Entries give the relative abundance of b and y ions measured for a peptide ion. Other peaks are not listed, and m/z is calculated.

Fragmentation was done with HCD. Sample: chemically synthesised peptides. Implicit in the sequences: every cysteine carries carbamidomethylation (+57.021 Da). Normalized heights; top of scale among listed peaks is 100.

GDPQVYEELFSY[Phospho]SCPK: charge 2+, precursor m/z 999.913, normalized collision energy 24
244.166 (5) = y2
398.167 (10) = b4
497.235 (38) = b5
660.299 (16) = b6
734.258 (9) = y5
789.341 (12) = b7
821.290 (23) = y6
913.889 (100) = y14²⁺
918.384 (5) = b8
968.358 (34) = y7
1031.468 (15) = b9
1081.442 (13) = y8
1178.536 (9) = b10
1210.485 (13) = y9
1339.528 (16) = y10
1502.591 (40) = y11
1601.659 (5) = y12

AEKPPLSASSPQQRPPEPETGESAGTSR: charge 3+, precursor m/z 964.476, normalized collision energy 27
329.182 (4) = b3
426.235 (9) = b4
900.966 (4) = b17²⁺
962.461 (13) = y18²⁺
1005.977 (4) = y19²⁺
1049.493 (13) = y20²⁺
1085.012 (13) = y21²⁺
1091.496 (4) = y11
1128.528 (17) = y22²⁺
1233.596 (39) = y24²⁺
1282.123 (100) = y25²⁺

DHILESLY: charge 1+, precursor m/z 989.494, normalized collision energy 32
253.093 (100) = b2
366.177 (96) = b3
479.261 (23) = b4
608.304 (23) = b5
695.336 (12) = b6
808.420 (3) = b7